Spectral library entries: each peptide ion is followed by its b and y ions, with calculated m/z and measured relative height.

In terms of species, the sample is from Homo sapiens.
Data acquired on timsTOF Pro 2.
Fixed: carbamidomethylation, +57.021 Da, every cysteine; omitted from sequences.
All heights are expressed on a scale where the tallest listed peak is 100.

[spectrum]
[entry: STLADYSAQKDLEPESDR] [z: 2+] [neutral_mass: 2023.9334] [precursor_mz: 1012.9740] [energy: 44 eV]
Product m/z	INTENSITY [%]	ion
1287.62	100.0	y11
845.40	91.5	y7
1088.52	91.5	y9
603.27	55.3	y5
1648.77	42.6	b15
488.24	25.5	b5
1422.67	25.5	b13
738.33	21.3	b7
1374.65	21.3	y12

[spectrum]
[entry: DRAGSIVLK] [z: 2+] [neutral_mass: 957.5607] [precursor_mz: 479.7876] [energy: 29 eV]
Product m/z	INTENSITY [%]	ion
600.31	100.0	b6
812.46	21.7	b8
699.38	19.0	b7
400.19	14.5	b4
487.23	12.9	b5
359.27	9.1	y3
260.20	5.7	y2
687.44	2.7	y7

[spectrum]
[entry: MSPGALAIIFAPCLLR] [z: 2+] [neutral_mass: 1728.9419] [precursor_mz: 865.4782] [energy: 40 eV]
Product m/z	INTENSITY [%]	ion
373.15	100.0	b4
1102.64	91.7	y9
658.37	77.1	y5
741.40	68.8	b8
876.48	60.4	y7
989.56	56.2	y8
628.31	41.7	b7

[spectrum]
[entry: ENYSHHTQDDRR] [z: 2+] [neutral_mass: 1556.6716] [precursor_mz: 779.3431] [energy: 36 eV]
Product m/z	INTENSITY [%]	ion
446.25	100.0	y3
331.22	78.1	y2
1227.47	66.7	b10
1112.44	50.0	b9
631.25	49.0	b5
1151.53	39.6	y9
407.16	27.1	b3
927.44	26.0	y7
561.27	11.5	y4
768.31	11.5	b6

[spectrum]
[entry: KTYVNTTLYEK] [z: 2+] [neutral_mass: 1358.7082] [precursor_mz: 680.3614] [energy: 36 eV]
Product m/z	INTENSITY [%]	ion
967.51	100.0	y8
808.42	70.3	b7
653.35	64.8	y5
439.22	54.9	y3
1231.62	54.9	y10
754.40	46.1	y6
868.44	38.5	y7
921.50	38.5	b8
1213.61	38.5	b10
492.28	36.3	b4
1130.57	24.2	y9
1084.57	22.0	b9
552.30	12.1	y4

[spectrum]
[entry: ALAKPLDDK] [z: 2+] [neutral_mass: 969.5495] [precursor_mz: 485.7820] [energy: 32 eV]
Product m/z	INTENSITY [%]	ion
587.30	100.0	y5
490.25	98.7	y4
715.40	73.7	y6
899.52	60.5	y8
786.44	55.3	y7
262.14	30.3	y2
377.17	13.2	y3

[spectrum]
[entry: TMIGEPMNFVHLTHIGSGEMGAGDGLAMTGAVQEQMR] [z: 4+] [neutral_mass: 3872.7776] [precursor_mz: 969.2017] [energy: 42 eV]
Product m/z	INTENSITY [%]	ion
861.43	100.0	b15^2
918.45	90.9	y8
790.39	81.8	y6
1156.04	77.9	b22^2
403.20	71.4	b4
431.22	71.4	y7^2
1048.46	71.4	y21^2
575.77	70.1	y10^2
563.26	66.2	y4
1019.49	64.9	y9
1242.06	54.5	b24^2
1133.52	52.0	y23^2
1270.57	42.8	b25^2
691.32	39.0	y5
1362.63	35.1	b27^2
1120.52	33.8	b10
1150.53	33.8	y10
1221.57	32.5	y11
961.97	31.2	b18^2
861.42	29.9	y7
874.38	27.3	b8
976.44	13.0	y19^2

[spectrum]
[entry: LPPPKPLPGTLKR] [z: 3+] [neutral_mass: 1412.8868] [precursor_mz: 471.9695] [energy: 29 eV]
Product m/z	INTENSITY [%]	ion
881.56	100.0	y8
602.38	71.7	y11^2
441.28	57.6	y8^2
533.34	55.4	b5
1106.70	55.4	y10
336.21	51.1	y6^2
556.35	51.1	b11^2
671.42	48.9	y6
553.86	40.2	y10^2
315.70	39.1	b6^2
517.35	38.0	y4
574.37	37.0	y5
416.30	30.4	y3
630.40	30.4	b6
303.21	22.8	y2
1009.65	12.0	y9